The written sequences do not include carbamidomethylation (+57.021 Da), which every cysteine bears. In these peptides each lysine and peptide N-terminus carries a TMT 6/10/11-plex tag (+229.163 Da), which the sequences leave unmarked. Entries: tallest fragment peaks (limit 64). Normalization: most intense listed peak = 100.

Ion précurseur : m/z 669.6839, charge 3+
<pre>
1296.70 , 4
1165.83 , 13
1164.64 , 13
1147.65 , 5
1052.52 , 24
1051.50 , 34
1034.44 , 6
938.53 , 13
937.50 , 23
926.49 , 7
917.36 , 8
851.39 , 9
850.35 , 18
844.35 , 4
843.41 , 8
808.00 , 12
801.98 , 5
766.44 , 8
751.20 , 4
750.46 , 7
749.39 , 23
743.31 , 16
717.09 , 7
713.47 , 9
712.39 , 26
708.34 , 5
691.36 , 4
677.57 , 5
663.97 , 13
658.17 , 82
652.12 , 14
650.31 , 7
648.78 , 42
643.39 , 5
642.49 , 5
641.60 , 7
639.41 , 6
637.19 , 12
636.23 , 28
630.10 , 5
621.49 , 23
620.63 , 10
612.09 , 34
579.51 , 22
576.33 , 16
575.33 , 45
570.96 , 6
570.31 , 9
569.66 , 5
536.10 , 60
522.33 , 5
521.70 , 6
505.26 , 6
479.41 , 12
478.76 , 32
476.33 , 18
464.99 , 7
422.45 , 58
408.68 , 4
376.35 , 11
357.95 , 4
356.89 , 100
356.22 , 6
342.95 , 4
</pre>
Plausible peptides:
* VFVHMLNSTLCATER | firm
Elemental formula: C84[13C]4H144N23[15N]O25S2; Calculated monoisotopic mass: 2006.0280 Da; Precursor error: +0.9 ppm; Explained intensity: 68%; Bonds covered: 10 of 14; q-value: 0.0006; Observed mass: 2006.030 Da; Order taken from the database: V1-V3, C11-A12, T13-E14
Peaks accounted for:
636.23 y5
749.39 y6
850.35 y7
937.50 y8
1051.50 y9
1164.64 y10
648.78 y11^2
717.09 y12^2
575.33 b3
712.39 b4
356.89 b4^2
843.41 b5
422.45 b5^2
478.76 b6^2
536.10 b7^2
579.51 b8^2
630.10 b9^2
801.98 b12^2
917.36 b14^2
1034.44 y9-NH3
1147.65 y10-NH3
639.41 y11-H2O^2
570.31 b8-H2O^2
677.57 b10-H2O^2
476.33 y4 or b2
766.44 y13^2 or b11^2
663.97 prec-H2O^3
576.33 b3 isotope
637.19 y5 isotope
713.47 b4 isotope
750.46 y6 isotope
844.35 b5 isotope
851.39 y7 isotope
1052.52 y9 isotope

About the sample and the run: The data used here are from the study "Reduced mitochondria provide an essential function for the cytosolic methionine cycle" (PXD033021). organism=Paratrimastix pyriformis. The protease used was trypsin. Note that the data were acquired on Orbitrap Fusion with CID fragmentation. Fragment m/z values are accurate only to about 0.5.